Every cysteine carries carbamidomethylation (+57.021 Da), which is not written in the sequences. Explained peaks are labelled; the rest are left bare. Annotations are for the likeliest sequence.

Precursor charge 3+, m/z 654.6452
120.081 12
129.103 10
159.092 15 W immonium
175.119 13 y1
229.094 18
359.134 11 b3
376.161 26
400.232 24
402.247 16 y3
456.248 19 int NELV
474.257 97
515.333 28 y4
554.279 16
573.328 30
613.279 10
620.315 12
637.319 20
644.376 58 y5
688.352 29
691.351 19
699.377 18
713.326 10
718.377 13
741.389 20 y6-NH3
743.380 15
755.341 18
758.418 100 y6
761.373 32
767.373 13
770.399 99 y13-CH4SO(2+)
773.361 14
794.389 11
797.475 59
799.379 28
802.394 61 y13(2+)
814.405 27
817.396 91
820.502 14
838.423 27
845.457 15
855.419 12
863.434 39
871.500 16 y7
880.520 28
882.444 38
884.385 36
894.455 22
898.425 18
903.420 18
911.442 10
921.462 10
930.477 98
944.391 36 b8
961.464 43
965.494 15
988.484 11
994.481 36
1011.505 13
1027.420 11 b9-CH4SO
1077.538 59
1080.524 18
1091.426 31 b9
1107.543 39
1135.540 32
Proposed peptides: {"GDWGNREEM[Oxidation]INELVQR": "very high"}
Modified residues: oxidation on M9
Chemical formula: C81H128N26O29S
Precursor error: +3.9 ppm
Intensity explained: 29%
Precursor neutral mass: 1960.914 Da
Order taken from the database: G1-W3, G4-E8, V14-Q15
Another precursor seems to contribute: NNFLEDVPTEK (2+), giving b2 229.094, b3 376.161, y4 474.257, y5 573.328, y6 688.352, y7 817.396, y8 930.477

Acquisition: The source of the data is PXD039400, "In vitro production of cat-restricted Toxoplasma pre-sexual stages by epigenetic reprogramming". Organisms in this study: Homo sapiens and Toxoplasma gondii RH. Recorded for this sample: strain: RH AP2XII-1 mAID / AP2XI-2 mAID; material: infected human foreskin fibroblast cells; genotype: AP2XII-1 and AP2XI-2 conditional double knockdown (auxin-inducible degron); treatment: indole-3-acetic acid (AP2 depletion); time: 48 h; medium: DMEM with 10% fetal bovine serum. Proteins were proteolysed with trypsin. Spectra from Q Exactive HF.